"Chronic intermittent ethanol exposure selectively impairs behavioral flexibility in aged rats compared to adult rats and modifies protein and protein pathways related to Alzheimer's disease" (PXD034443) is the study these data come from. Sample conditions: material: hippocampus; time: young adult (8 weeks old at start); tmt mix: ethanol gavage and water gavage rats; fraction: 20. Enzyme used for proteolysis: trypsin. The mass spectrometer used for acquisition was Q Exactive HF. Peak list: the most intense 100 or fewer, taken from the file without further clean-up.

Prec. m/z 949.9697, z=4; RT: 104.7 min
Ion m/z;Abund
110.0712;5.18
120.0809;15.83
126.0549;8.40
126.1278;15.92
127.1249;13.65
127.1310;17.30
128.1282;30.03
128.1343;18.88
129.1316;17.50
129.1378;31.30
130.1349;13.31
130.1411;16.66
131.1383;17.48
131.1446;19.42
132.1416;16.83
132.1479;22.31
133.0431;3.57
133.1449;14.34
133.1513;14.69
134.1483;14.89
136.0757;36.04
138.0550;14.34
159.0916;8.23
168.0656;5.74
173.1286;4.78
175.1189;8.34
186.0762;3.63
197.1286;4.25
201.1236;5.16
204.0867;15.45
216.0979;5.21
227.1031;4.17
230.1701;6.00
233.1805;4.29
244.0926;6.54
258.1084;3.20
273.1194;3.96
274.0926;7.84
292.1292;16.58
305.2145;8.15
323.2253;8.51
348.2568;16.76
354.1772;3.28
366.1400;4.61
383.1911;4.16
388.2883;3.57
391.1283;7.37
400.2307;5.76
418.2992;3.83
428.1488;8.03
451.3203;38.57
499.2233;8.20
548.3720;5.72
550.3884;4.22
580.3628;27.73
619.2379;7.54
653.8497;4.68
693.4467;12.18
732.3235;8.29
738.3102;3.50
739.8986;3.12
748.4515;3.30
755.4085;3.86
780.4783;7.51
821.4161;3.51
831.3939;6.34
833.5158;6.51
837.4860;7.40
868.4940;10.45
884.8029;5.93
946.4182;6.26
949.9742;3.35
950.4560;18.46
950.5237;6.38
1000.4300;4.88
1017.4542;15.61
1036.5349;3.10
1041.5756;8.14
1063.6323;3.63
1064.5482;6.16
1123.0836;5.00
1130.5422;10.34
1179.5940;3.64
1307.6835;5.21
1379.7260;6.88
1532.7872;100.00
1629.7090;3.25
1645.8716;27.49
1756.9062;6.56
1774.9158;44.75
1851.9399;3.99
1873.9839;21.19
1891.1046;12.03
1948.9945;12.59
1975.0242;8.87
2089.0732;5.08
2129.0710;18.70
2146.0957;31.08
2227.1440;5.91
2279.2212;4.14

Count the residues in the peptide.
It has 30 residues.

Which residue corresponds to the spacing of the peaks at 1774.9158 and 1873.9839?
Gap 99.0681: valine (V), residue mass 99.0684.

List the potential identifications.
{"NEM[Oxidation]LDIVDAIYQMVGNTVELPEEENTPEK[TMTpro]R": "near certain"}

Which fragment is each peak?
1532.7872 (y10), 1774.9158 (y12), 136.0757 (Imm-Y), 129.1378 (reporter ion), 2146.0957 (y16), 128.1282 (reporter ion), 1645.8716 (y11), 132.1479 (reporter ion), 1873.9839 (y13), 131.1446 (reporter ion), 128.1343 (reporter ion), 2129.0710 (y16-NH3), 129.1316 (reporter ion), 131.1383 (reporter ion), 127.1310 (reporter ion), 132.1416 (reporter ion), 130.1411 (reporter ion), 292.1292 (internal YQ), 126.1278 (reporter ion), 1017.4542 (b9), 134.1483 (reporter ion), 133.1513 (reporter ion), 133.1449 (reporter ion), 127.1249 (reporter ion), 130.1349 (reporter ion), 1130.5422 (b10), 1975.0242 (y14), 175.1189 (y1), 732.3235 (b6), 305.2145 (cleaved tag), 619.2379 (b5), 391.1283 (b3), 1756.9062 (y12-H2O), 244.0926 (b2), 833.5158 (y4), 831.3939 (b7), 946.4182 (b8), 1064.5482 (y16-H2O^2), 2227.1440 (y17-H2O), 216.0979 (a2), 201.1236 (internal TV), 2089.0732 (y15), 1123.0836 (y17^2), 1000.4300 (b9-NH3), 173.1286 (internal TV-CO), 653.8497 (y8^2), 227.1031 (internal PE), 273.1194 (internal GNT), 1179.5940 (y18-H2O^2), 949.9742 (precursor^4), 1036.5349 (y15-NH3^2)

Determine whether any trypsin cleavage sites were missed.
After K29; 1 in total.

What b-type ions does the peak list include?
b2, b3, b5, b6, b7, b8, b9 and b10.

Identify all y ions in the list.
y1, y4, y8, y10, y11, y12, y13, y14, y15, y16 and y17.